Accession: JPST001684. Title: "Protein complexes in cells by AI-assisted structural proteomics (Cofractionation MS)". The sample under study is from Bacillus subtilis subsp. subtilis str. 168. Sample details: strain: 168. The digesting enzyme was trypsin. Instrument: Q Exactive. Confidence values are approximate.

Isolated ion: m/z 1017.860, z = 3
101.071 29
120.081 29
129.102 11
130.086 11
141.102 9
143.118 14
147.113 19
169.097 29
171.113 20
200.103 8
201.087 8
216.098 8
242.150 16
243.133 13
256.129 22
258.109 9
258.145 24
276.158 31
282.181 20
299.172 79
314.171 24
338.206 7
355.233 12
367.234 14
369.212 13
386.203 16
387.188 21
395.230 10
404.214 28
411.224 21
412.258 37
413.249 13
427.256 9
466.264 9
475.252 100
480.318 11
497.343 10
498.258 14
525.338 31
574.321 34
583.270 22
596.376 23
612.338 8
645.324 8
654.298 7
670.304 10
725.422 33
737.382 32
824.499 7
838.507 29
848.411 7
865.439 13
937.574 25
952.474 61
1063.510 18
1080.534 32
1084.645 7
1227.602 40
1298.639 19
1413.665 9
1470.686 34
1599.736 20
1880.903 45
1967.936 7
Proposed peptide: GLQLLAELVFSPALEGDAFQSQYVAQEK, low; GLQLLAEIVFSPALEGDAFQSQYVAQEK, low
The sequence fits with Ile and with Leu.
Observed mass: 3050.558 Da
Interpreted peaks, assuming the first: 101.071 = immonium Q; 120.081 = immonium F; 129.102 = y1-H2O; 130.086 = y1-NH3; 141.102 = PA-CO internal; 143.118 = a2; 147.113 = y1; 169.097 = PA internal; 171.113 = b2; 200.103 = AQ internal; 201.087 = AE internal; 216.098 = QS internal; 242.150 = LQ internal; 243.133 = EL internal; 256.129 = SPA internal; 258.109 = QE internal; 258.145 = y2-H2O; 276.158 = y2; 282.181 = PAL internal; 299.172 = b3; 314.171 = LAE internal; 355.233 = LQL internal; 369.212 = SPAL internal; 386.203 = y3-H2O; 387.188 = y3-NH3; 395.230 = b4-NH3; 404.214 = y3; 411.224 = PALE internal; 412.258 = b4; 427.256 = LLAE internal; 475.252 = y4; 497.343 = a5; 525.338 = b5; 574.321 = y5; 583.270 = PALEGD internal; 596.376 = b6; 725.422 = b7; 737.382 = y6; 838.507 = b8; 848.411 = y7-NH3; 865.439 = y7; 937.574 = b9; 952.474 = y8; 1063.510 = y9-NH3; 1080.534 = y9; 1084.645 = b10; 1227.602 = y10; 1298.639 = y11; 1413.665 = y12; 1470.686 = y13; 1599.736 = y14; 1880.903 = y17; 1967.936 = y18